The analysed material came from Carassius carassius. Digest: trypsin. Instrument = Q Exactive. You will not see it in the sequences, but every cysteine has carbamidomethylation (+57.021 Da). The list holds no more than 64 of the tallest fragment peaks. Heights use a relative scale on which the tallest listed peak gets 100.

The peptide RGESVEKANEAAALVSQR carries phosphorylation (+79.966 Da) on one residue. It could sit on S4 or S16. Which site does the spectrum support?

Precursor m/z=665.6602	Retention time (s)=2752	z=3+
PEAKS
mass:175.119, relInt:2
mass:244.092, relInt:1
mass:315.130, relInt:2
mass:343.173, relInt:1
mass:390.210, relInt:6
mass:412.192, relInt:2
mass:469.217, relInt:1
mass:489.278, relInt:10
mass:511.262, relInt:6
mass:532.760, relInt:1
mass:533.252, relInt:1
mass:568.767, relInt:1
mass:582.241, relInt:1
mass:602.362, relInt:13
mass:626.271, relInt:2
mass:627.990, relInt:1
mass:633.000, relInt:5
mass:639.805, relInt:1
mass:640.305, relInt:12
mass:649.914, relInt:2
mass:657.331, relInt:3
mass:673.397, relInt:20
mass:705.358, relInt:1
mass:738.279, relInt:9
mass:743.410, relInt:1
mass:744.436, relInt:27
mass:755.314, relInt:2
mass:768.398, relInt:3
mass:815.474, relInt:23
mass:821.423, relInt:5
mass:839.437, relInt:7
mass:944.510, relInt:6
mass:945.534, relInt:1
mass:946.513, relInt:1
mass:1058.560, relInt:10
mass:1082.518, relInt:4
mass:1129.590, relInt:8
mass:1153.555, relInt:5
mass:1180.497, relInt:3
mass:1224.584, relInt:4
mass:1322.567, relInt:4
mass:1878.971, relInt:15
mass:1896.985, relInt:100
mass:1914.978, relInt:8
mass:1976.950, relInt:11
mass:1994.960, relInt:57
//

Modification site S4, peptide RGES[+79.9663]VEKANEAAALVSQR. On the basis of y6 at 673.397, y7 at 744.436 and y8 at 815.474, the site that fits is S4, not S16.

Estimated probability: 99%
Interpreted peaks: y1 = 175.12, NE internal = 244.09, ANE internal = 315.13, b3 = 343.17, y3 = 390.21, b4-H3PO4 = 412.19, b8²⁺ = 469.22, y4 = 489.28, b5-H3PO4 = 511.26, b10-NH3²⁺ = 582.24, y5 = 602.36, b11²⁺ = 626.27, p-H3PO4³⁺ = 633.00, b6-H3PO4 = 640.31, y6 = 673.40, b6 = 738.28, y14²⁺ = 743.41, y7 = 744.44, b7-H3PO4 = 768.40, y8 = 815.47, b8-H3PO4 = 839.44, y9 = 944.51, y10 = 1058.56, b10-H3PO4 = 1082.52, y11 = 1129.59, b11-H3PO4 = 1153.56, b10 = 1180.50, b12-H3PO4 = 1224.58, b12 = 1322.57, p = 1994.96